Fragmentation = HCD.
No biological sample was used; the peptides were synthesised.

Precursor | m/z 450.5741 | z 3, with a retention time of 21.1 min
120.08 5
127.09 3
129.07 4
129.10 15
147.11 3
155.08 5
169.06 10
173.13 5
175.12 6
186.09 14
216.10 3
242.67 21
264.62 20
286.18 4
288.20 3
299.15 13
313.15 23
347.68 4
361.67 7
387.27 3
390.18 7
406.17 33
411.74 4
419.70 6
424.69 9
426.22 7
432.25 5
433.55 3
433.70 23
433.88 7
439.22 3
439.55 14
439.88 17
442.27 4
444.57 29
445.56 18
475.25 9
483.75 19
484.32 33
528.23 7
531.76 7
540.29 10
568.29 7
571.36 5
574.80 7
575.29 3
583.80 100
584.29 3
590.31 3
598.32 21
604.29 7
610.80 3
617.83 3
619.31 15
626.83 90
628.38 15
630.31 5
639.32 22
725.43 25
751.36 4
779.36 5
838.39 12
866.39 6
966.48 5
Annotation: 175.12 [y1] | 288.20 [y2] | 387.27 [y3] | 484.32 [y4] | 242.67 [y4^2] | 571.36 [y5] | 286.18 [y5^2] | 628.38 [y6] | 725.43 [y7] | 411.74 [y8^2] | 598.32 [y11^2] | 626.83 [y12^2] | 155.08 [b2] | 528.23 [b5] | 264.62 [b5^2] | 313.15 [b6^2] | 361.67 [b7^2] | 779.36 [b8] | 390.18 [b8^2] | 866.39 [b9] | 433.70 [b9^2] | 531.76 [b11^2] | 617.83 [y12-H2O^2] | 424.69 [b9-H2O^2] | 127.09 [a2] | 838.39 [a9] | 444.57 [p-H2O^3]
What it could be:
* PGC(cam)RGPPGSPVIR (99%)
Modified residues: carbamidomethylation on C3
Calculated mass: 1348.7034 Da
Precursor mass error: -2.2 ppm
Share of listed intensity explained: 49%
Measured neutral mass: 1348.700 Da
Residues the ladder does not order: C3-G5